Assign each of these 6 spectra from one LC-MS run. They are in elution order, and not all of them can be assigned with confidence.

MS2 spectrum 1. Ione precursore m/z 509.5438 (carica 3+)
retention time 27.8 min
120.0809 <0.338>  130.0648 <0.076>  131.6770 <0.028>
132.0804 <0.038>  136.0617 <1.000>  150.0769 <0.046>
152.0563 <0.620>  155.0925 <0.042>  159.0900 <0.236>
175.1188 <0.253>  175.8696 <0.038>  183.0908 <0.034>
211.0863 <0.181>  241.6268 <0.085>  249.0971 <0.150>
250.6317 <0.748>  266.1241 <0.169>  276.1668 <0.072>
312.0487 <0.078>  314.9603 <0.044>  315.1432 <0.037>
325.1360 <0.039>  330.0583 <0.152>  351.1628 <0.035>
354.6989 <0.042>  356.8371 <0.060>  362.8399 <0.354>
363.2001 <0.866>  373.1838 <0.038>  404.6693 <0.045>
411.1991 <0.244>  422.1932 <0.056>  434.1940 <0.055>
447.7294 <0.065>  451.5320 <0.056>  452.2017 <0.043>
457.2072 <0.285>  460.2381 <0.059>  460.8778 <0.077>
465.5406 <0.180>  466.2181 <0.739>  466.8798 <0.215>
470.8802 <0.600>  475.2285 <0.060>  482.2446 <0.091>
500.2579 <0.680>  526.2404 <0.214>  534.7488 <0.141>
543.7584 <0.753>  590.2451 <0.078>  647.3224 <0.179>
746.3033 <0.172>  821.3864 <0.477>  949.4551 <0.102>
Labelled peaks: immonium F = 120.0809; immonium W = 159.0900; y1 = 175.1188; y4-18(2+) = 241.6268; y4(2+) = 250.6317; int(HQ) = 266.1241; y2 = 276.1668; y9(3+) = 362.8399; y3 = 363.2001; y7(2+) = 411.1991; int(WHQ) = 452.2017; y8-18(2+) = 466.2181; y8(2+) = 475.2285; y4-18 = 482.2446; y4 = 500.2579; y9-18(2+) = 534.7488; y9(2+) = 543.7584; y5 = 647.3224; y7 = 821.3864; y8 = 949.4551
Possible peptides: {"S(ph)SWHQSSFHSTR": "60%", "SS(ph)WHQSSFHSTR": "40%"}
The site of the modification is ambiguous.

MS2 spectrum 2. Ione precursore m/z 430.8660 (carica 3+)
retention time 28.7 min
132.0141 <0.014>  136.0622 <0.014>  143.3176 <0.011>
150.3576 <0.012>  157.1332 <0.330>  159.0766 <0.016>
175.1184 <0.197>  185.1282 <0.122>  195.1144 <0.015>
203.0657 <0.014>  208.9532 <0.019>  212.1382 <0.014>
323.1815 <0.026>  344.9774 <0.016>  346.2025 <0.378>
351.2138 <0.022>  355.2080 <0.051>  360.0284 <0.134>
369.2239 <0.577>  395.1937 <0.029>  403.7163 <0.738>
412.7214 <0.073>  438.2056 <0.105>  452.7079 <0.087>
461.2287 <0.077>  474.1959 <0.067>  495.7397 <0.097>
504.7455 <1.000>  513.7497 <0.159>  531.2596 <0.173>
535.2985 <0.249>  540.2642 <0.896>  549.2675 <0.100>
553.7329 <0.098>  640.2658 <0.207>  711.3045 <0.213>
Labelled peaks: a2 = 157.1332; int(AS) = 159.0766; y1 = 175.1184; b2 = 185.1282; int(PP) = 195.1144; int(SD) = 203.0657; y6-98(2+) = 346.2025; y3-18 = 351.2138; y3 = 369.2239; y6(2+) = 395.1937; y7-98(2+) = 403.7163; y7(2+) = 452.7079; b9-98(2+) = 461.2287; int(SDDR) = 474.1959; y9-98(2+) = 504.7455; y5-98 = 535.2985; y10-98(2+) = 540.2642; y9(2+) = 553.7329
Possible peptides: {"LASDDRPS(ph)PPR": "99%"}
PTMs: phosphorylation on S8
Share of listed intensity explained: 77%

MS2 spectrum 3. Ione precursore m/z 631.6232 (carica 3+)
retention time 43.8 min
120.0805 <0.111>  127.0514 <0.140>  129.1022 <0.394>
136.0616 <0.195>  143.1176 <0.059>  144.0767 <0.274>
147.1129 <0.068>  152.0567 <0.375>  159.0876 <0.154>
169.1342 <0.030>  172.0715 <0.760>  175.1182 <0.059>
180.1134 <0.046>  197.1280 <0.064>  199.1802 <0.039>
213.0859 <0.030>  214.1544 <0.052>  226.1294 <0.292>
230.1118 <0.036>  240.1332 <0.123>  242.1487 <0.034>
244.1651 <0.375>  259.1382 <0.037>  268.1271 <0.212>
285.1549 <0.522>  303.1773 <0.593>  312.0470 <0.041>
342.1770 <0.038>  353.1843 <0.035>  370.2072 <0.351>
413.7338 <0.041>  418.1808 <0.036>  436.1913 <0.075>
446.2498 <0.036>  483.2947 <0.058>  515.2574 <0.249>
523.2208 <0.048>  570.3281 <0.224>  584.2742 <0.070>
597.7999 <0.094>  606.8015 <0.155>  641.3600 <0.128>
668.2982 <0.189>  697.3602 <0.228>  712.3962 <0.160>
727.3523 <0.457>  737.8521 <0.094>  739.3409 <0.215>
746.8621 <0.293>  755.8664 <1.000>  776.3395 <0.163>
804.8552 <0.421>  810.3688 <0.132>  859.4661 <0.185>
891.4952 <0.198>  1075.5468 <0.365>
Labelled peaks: immonium F = 120.0805; y1-18 = 129.1022; a2 = 144.0767; y1 = 147.1129; b2 = 172.0715; int(AAS) = 230.1118; y5-98(2+) = 242.1487; y2 = 244.1651; b3-17 = 268.1271; b3 = 285.1549; b4 = 342.1770; y4-98 = 370.2072; y5-98 = 483.2947; y6-98 = 570.3281; y12-98(2+) = 606.8015; y7-98 = 641.3600; y6 = 668.2982; y8-98 = 712.3962; y15-98(2+) = 727.3523; y7 = 739.3409; y16-98(2+) = 755.8664; y15(2+) = 776.3395; y16(2+) = 804.8552; y8 = 810.3688; y9-98 = 859.4661; y11-98 = 1075.5468
Possible peptides: {"NGIGPGSHSEFAASIGS(ph)PK": "99%"}
PTMs: phosphorylation on S17
Share of listed intensity explained: 65%

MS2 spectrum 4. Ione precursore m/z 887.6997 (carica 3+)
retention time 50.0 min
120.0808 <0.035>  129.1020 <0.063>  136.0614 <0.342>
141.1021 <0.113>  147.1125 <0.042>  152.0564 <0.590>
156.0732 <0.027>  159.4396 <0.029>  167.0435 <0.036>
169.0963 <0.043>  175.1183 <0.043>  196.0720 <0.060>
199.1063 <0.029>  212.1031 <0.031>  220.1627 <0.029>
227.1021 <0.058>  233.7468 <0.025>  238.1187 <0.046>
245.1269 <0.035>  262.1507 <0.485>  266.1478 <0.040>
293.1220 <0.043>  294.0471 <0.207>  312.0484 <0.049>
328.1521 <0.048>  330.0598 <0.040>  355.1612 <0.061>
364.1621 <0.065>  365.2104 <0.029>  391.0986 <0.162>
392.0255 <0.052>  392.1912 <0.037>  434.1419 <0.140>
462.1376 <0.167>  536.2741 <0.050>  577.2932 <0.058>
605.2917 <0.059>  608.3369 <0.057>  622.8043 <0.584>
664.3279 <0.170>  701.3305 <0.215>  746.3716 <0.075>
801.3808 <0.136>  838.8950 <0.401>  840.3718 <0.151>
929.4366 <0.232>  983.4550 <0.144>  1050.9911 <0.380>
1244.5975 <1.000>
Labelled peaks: immonium F = 120.0808; int(PA-28) = 141.1021; int(PA) = 169.0963; y1 = 175.1183; int(PE-28) = 199.1063; int(PE) = 227.1021; y2-17 = 245.1269; y2 = 262.1507; int(PAP) = 266.1478; b3-98 = 294.0471; int(PET) = 328.1521; b4-98 = 391.0986; b3 = 392.0255; y7-18(2+) = 392.1912; b5-98 = 462.1376; y5 = 577.2932; y11(2+) = 622.8043; y6 = 664.3279; y7 = 801.3808; y8 = 929.4366; y9-17 = 983.4550; y11 = 1244.5975
Possible peptides: {"S(ph)GS(ph)PAPETTNESVPFAQHSSLDSR": "90%"}
PTMs: phosphorylation on S1 and phosphorylation on S3
Share of listed intensity explained: 55%

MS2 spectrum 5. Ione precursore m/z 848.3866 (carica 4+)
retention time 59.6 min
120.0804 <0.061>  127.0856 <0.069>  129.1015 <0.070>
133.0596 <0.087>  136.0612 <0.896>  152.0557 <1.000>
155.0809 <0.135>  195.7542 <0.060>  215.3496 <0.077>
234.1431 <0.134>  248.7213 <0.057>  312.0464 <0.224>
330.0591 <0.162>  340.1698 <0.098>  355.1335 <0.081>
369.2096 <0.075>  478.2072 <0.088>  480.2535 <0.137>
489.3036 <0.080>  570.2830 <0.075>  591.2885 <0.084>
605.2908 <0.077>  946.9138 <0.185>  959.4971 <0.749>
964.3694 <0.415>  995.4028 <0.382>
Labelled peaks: y1-18 = 129.1015; y2 = 234.1431; b3-98 = 340.1698; int(PGTL) = 369.2096; y4 = 478.2072; y9(2+) = 480.2535; y5 = 591.2885; b16-98(2+) = 946.9138; y9 = 959.4971; b8-98 = 964.3694
Possible peptides: {"RNS(ph)PM(ox)AQT(ph)PPC(cam)HLPNIPGVTSPGTLIEDSK": "60%"}

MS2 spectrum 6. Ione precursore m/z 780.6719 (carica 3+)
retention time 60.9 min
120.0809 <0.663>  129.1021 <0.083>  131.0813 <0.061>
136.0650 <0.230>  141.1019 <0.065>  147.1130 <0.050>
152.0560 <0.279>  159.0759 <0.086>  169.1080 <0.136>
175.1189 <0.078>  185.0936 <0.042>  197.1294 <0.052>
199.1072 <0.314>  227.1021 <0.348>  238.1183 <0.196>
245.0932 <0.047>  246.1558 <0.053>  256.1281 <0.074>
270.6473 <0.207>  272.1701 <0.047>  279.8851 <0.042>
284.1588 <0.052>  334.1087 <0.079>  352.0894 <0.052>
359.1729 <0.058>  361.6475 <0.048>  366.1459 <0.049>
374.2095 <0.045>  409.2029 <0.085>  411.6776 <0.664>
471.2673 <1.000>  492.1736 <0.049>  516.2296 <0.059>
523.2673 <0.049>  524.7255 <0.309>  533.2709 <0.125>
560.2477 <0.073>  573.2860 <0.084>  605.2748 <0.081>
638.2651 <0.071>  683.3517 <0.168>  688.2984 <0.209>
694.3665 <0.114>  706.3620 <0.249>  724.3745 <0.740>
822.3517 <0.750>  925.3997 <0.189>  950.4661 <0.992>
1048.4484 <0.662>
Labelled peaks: immonium F = 120.0809; a2 = 131.0813; b2 = 159.0759; y1 = 175.1189; int(SP) = 185.0936; int(PV) = 197.1294; int(PE-28) = 199.1072; int(PE) = 227.1021; int(PAS-18) = 238.1183; y2 = 246.1558; int(PAS) = 256.1281; y6-98(2+) = 270.6473; int(SPV) = 284.1588; int(MDS) = 334.1087; int(PSS(ph)) = 352.0894; int(SMF) = 366.1459; y4 = 374.2095; y8(2+) = 411.6776; y5 = 471.2673; b5 = 492.1736; y10(2+) = 524.7255; y11(2+) = 560.2477; int(PASMFA) = 605.2748; y6 = 638.2651; b7 = 688.2984; y8-98 = 724.3745; y8 = 822.3517; b10-18 = 925.3997; y10-98 = 950.4661; y10 = 1048.4484
Possible peptides: {"SAMDSPVPASMFAPEPSS(ph)PGAAR": "98%"}
PTMs: phosphorylation on S18
Share of listed intensity explained: 80%
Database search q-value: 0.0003

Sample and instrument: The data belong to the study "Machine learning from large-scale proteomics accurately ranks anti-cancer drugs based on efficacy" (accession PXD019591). The material is from Homo sapiens. Proteomic and phosphoproteomic profiling of a panel of AML, esophageal and hepatocellular carcinoma cell lines, each grown in three independent cultures, to train a machine learning model that ranks anti-cancer drugs by efficacy. Runs are basal profiles without drug treatment. The peptides result from digestion with trypsin. Tandem mass spectra were obtained on Q Exactive Plus.